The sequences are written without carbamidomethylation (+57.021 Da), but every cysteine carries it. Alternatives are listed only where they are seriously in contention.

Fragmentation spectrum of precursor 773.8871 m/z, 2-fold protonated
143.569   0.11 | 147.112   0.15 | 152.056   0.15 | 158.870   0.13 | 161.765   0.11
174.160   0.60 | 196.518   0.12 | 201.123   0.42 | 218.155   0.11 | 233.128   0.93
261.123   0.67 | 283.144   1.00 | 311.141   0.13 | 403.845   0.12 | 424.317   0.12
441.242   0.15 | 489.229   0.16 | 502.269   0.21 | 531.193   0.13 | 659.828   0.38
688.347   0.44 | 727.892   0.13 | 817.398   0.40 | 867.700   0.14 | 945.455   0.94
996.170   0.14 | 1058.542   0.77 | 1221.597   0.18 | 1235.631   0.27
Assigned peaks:
m/z 688.347: y6+
m/z 817.398: y7+
m/z 945.455: y8+
m/z 1058.542: y9+
m/z 1221.597: y10+
m/z 659.828: y11++
m/z 489.229: b4+
m/z 201.123: a2+
Candidate sequences: {"DLPYLQENAAAWR": "99%"}
Mods: none
Elemental formula: C70H103N19O21
Monoisotopic mass: 1545.7576 Da
Bonds covered: 6 of 12
Protein: Aminomethyltransferase (gcst-1, Q22968)
Position in protein: 145-157
Organism: Caenorhabditis elegans
Precursor neutral mass: 1545.760 Da

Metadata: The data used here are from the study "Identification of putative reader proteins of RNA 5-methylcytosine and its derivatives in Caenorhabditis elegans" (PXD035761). Species sampled: Caenorhabditis elegans. Conditions of this sample: material: whole worm lysate, RNA bait pulldown; time: gravid adult; medium: NGM plates with E. coli HB101. Protein digestion was performed with trypsin. The mass spectrometer used for acquisition was Q Exactive. Fragments with a clear isotope pattern were recalculated as singly charged ions.